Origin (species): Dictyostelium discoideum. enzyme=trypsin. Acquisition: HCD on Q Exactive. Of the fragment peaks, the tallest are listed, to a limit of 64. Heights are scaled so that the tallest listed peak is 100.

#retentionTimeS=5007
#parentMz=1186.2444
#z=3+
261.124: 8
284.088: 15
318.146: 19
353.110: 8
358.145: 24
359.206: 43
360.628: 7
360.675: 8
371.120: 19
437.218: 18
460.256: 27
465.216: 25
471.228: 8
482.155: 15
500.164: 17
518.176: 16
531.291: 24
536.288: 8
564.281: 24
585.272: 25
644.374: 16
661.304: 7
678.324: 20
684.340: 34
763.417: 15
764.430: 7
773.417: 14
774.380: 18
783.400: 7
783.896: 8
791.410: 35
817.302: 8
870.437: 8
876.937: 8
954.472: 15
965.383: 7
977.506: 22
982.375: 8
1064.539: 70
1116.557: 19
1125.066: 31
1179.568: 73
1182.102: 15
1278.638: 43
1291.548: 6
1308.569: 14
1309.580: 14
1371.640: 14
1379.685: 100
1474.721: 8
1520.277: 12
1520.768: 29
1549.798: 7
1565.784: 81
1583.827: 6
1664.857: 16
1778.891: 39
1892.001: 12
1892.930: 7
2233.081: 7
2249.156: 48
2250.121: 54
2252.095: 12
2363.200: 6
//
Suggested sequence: EGDSEPYGFVNLPEMINVK[+58.0055]TVDSGFELATPSR
Probability correct: 0.75
Competing matches: something unlisted (confidence 0.25)
Interpreted peaks: 1379.685 (y13), 1565.784 (y14), 1179.568 (y11), 1064.539 (y10), 359.206 (y3), 1278.638 (y12), 1778.891 (y16), 684.340 (internal PEMINV), 1125.066 (y20++), 1520.768 (y27++ 13C), 460.256 (y4), 465.216 (internal PYGF), 585.272 (internal PEMIN), 564.281 (internal PYGFV), 531.291 (y5), 358.145 (internal PEM), 977.506 (y9), 678.324 (internal PYGFVN), 371.120 (b4-H2O), 1116.557 (y20-NH3++), 318.146 (internal PYG), 774.380 (y14-H2O++), 500.164 (b5-H2O), 518.176 (b5), 644.374 (y6), 1664.857 (y15), 284.088 (b3-H2O), 1309.580 (b12 13C), 1308.569 (b12), 773.417 (y7), 1892.001 (y17), 1520.277 (y27++), 471.228 (internal LPEM), 261.124 (internal PY), 783.896 (y14++ 13C), 982.375 (b9), 817.302 (b8-H2O), 783.400 (y14++), 1291.548 (b12-NH3)